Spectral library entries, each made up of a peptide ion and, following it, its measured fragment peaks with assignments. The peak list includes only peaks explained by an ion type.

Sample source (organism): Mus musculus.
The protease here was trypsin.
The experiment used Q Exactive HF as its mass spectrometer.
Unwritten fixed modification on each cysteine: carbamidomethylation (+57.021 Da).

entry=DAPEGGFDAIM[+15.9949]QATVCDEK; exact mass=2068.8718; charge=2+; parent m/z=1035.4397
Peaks
(147.112,8) y1+|(199.107,45) int. PE-CO|(227.102,80) int. PE|(258.143,33) y2-H2O+|(276.154,48) y2+|(284.123,59) b3+|
(341.144,13) int. PEGG|(377.144,9) int. GGFD|(391.181,12) y3+|(413.165,10) b4+|(448.183,8) int. M[+15.9949]QAT|(460.217,29) int. AIM[+15.9949]Q|
(488.215,16) int. PEGGF|(551.208,100) y4+|(603.237,85) int. PEGGFD|(646.275,12) a7+|(650.276,43) y5+|(674.272,33) b7+|
(751.322,72) y6+|(822.363,77) y7+|(860.341,10) b9+|(933.401,16) y8-NH3+|(942.407,33) y17++|(950.418,33) y8+|
(1033.455,50) y9-CH4SO+|(1097.458,57) y9+|(1146.542,28) y10-CH4SO+|(1210.535,29) y10+|(1281.579,30) y11+|(1332.607,12) y12-CH4SO+|
(1396.601,26) y12+|(1657.691,17) y15+
$$$$
Est. probability: 99%

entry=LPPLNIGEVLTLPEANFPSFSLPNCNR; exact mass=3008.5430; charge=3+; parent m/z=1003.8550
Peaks
(227.102,12) int. PE|(298.139,10) int. PEA|(412.184,17) int. PEAN|(419.189,2) int. PSFS|(422.241,3) int. PPLN|(535.323,13) b5+|
(559.250,14) int. PEANF|(596.279,6) y10++|(643.262,4) y5-NH3+|(648.407,3) b6+|(660.288,56) y5+|(773.371,11) y6+|
(834.472,6) b8+|(860.401,18) y7+|(933.544,19) b9+|(1007.468,6) y8+|(1046.620,8) b10+|(1094.509,10) y9+|
(1129.663,16) b11-H2O+|(1147.675,13) b11+|(1173.542,3) y10-H2O+|(1174.536,3) y10-NH3+|(1191.559,100) y10+|(1242.745,11) b12-H2O+|
(1260.764,18) b12+|(1338.622,3) y11+|(1452.660,7) y12+|(1749.806,8) y15+
$$$$
Est. probability: 98%